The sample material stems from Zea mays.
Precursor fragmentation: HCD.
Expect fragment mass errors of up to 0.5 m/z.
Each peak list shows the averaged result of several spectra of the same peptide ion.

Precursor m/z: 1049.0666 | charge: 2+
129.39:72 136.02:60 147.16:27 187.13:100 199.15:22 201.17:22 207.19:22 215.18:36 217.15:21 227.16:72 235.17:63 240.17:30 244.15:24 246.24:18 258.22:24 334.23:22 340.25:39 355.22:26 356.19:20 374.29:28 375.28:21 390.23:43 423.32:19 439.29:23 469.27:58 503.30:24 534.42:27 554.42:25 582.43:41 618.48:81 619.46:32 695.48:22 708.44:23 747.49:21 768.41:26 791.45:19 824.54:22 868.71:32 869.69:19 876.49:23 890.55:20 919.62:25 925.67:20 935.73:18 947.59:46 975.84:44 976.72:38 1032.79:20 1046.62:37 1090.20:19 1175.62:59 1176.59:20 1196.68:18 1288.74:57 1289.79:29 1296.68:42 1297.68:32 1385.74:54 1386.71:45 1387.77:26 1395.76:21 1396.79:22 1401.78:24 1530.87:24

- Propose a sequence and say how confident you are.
  1. KVPEIEIIEVAENVC(+57.02)NLK [99%]

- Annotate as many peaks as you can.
  y(10) at 1175.62; y(11) at 1288.74; y(8) at 947.59; y(9) at 1046.62; y(11) isotope at 1289.79; y(3) at 374.29; y(4) at 534.42; y(1) at 147.16; b(16)++ at 919.62; y(13) at 1530.87; y(12) at 1401.78; y(7) at 876.49; y(6) at 747.49; y(10) isotope at 1176.59; b(7)-H2O at 791.45; y(16)++ at 935.73

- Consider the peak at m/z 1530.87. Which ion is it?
  The peak at m/z 1530.87 comes from y(13), that is, the last 13 residues (EIIEVAENVCNLK), charge 1+.